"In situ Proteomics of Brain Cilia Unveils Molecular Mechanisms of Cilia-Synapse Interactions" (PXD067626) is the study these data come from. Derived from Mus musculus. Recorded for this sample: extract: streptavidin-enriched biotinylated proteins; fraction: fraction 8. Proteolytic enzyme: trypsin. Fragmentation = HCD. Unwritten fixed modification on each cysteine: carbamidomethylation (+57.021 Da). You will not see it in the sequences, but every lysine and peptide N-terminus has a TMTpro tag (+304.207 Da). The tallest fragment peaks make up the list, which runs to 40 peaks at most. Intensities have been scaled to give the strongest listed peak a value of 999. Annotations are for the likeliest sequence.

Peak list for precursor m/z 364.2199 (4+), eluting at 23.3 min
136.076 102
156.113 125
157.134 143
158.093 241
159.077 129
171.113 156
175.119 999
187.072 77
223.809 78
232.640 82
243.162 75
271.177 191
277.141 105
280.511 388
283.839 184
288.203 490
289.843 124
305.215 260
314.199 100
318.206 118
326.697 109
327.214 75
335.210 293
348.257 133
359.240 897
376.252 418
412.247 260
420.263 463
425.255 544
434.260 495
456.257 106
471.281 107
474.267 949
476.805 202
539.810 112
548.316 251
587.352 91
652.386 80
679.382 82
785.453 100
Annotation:
175.119,y1 +R
288.203,y2 +L
359.240,y3 +A
474.267,y4 +D
587.352,y5 +L
785.453,y7 +PT
471.281,y8++ +R
539.810,y9++ +H
376.252,b1 +A
335.210,b3++ +HR
223.809,b3+++
434.260,b5++ +PT
289.843,b5+++
548.316,b7++ +LD
158.093,y1-NH3
271.177,y2-NH3
456.257,y4-H2O
652.386,b3-NH3
326.697,b3-NH3++
425.255,b5-H2O++
348.257,a1
159.077,int(DA-CO)
187.072,int(DA)
305.215,whole tag
Top candidate: AHRPTLDALR 0.99
PTMs: only the fixed ones | Molecular formula: C57[13C]7H109N19[15N]2O17 | Calculated monoisotopic mass: 1452.8486 Da | Cleavages seen: 8 of 9 | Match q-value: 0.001 | Taxon: Mus musculus | Neutral mass: 1452.850 Da | Residues the ladder does not order: P4-T5